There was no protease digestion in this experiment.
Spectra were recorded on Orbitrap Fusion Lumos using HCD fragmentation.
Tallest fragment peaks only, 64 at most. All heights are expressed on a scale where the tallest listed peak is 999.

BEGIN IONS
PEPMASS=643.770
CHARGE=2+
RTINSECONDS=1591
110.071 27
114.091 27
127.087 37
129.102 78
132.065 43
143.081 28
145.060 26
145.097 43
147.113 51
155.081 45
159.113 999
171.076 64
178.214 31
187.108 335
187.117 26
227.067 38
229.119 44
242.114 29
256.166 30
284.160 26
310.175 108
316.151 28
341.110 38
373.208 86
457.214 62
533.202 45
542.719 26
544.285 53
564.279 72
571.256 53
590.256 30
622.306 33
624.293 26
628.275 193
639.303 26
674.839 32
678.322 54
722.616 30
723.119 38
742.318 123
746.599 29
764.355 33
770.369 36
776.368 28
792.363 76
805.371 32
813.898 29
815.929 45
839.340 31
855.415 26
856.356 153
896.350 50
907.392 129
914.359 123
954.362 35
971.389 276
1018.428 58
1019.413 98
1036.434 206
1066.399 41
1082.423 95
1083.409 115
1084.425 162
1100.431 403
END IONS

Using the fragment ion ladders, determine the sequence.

Taking the precursor at m/z 643.770 with its charge of 2+, we get a neutral mass of 1285.525 Da.

y ladder, starting at 19.018 for water plus a proton, read from the C-terminus:
y1 147.113: +128.095 = K
y2 310.175: +163.062 = Y
y3 457.214: +147.039 = M(+15.99)
y4 571.256: +114.042 = N
y5 628.275: +57.019 = G
y6 742.318: +114.043 = N
y7 856.356: +114.038 = N
y8 971.389: +115.033 = D
y9 1100.431: +129.042 = E
Interval from the last y ion to the full peptide (MH+): 186.10 = a gap that could be S + V

Beginning at a proton (1.007), read the b ions from the N-terminus:
b2 187.108: +186.101 = a gap that could be S + V
b3 316.151: +129.043 = E

Together the steps give [186.101]EDNNGNM(+15.99)YK, with each open stretch written as its mass.

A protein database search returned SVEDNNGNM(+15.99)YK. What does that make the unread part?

SV accounts for the 186.101 gap (calc. 186.100).
Its calculated mass is 1285.524 Da, and the precursor gives 1285.525.

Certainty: 0.99
Peak assignments: {"a2": 159.113, "y9": 1100.431, "b2": 187.108, "y8": 971.389, "y9-CH4SO": 1036.434, "y5": 628.275, "y7": 856.356, "y8-CH4SO": 907.392, "y6": 742.318, "y9-NH3": 1083.409, "y2": 310.175, "y9-H2O": 1082.423, "y1-H2O": 129.102, "y7-CH4SO": 792.363, "y5-CH4SO": 564.279, "y3": 457.214, "y6-CH4SO": 678.322, "y4": 571.256, "y1": 147.113, "int(VE)": 229.119, "y8-NH3": 954.362, "y7-NH3": 839.340, "b3": 316.151}